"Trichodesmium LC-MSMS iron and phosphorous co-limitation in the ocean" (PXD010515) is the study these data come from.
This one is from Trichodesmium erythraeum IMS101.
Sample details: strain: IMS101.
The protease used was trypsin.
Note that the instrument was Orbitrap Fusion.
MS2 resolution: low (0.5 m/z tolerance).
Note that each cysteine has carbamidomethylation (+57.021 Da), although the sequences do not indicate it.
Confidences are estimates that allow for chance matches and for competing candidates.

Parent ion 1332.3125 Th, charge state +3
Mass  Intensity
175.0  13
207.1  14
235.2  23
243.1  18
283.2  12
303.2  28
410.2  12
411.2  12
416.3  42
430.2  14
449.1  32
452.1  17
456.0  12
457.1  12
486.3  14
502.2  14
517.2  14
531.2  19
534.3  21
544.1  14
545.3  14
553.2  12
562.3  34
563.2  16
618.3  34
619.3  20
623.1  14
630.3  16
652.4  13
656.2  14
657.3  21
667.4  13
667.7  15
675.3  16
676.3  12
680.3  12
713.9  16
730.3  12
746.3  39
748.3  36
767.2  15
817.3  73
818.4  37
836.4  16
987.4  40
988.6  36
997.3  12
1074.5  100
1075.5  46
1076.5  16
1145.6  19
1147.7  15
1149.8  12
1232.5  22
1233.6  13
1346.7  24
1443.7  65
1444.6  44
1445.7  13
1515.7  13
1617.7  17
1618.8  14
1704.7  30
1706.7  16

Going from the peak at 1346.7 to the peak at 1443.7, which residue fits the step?
The step is 97.0; proline (P) has residue mass 97.1 and matches it.

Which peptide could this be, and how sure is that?
SFVDIILNQQNTQANTDSTTVSSSPNSASGLAQSDIQR, probability 99%

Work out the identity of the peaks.
y10 at 1074.5 | y7 at 817.3 | y14 at 1443.7 | y10 13C at 1075.5 | y14 13C at 1444.6 | y3 at 416.3 | y9 at 987.4 | y6 at 746.3 | y7 13C at 818.4 | y5 at 618.3 | b5 at 562.3 | b4 at 449.1 | y17 at 1704.7 | y2 at 303.2 | y13 at 1346.7 | b2 at 235.2 | y12 at 1232.5 | b6-H2O at 657.3 | a5 at 534.3 | y4 at 531.2 | y11 at 1145.6 | y16 at 1617.7 | b6 at 675.3 | b5 13C at 563.2 | b5-H2O at 544.1 | y16 13C at 1618.8 | a2 at 207.1 | y1 at 175.0 | y12 13C at 1233.6

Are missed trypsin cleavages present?
No site was missed.

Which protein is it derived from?
Uncharacterized protein (Tery_2890, Q110L4), residues 65 to 102.